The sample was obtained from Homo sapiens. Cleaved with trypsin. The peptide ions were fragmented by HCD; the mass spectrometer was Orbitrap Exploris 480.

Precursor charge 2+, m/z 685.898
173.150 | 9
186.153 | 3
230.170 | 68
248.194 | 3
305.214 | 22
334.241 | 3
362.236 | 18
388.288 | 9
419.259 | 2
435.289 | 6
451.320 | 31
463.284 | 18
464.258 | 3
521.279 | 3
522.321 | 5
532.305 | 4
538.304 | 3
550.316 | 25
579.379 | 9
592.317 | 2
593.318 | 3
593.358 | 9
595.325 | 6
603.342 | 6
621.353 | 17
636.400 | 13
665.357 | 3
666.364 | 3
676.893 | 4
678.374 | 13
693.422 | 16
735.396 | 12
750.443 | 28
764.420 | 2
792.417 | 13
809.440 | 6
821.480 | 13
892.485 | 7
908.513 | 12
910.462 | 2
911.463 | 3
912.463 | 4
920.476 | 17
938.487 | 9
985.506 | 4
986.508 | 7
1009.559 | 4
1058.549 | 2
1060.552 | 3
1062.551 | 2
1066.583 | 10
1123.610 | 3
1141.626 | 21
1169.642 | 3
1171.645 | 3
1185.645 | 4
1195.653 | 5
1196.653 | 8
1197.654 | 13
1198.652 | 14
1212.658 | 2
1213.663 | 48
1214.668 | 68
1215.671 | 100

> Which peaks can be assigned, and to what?
451.32 = y1, 579.38 = y2, 636.40 = y3, 693.42 = y4, 750.44 = y5, 821.48 = y6, 908.51 = y7, 1009.56 = y8, 362.24 = b1, 463.28 = b2, 550.32 = b3, 621.35 = b4, 678.37 = b5, 735.40 = b6, 792.42 = b7, 920.48 = b8, 532.31 = b3-H2O, 603.34 = b4-H2O, 334.24 = a1, 435.29 = a2, 522.32 = a3, 593.36 = a4, 764.42 = a7, 892.49 = a8, 676.89 = p-H2O++, 305.21 = whole tag

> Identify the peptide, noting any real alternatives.
[TMTpro]-GTSAGGGQK[TMTpro] (0.99)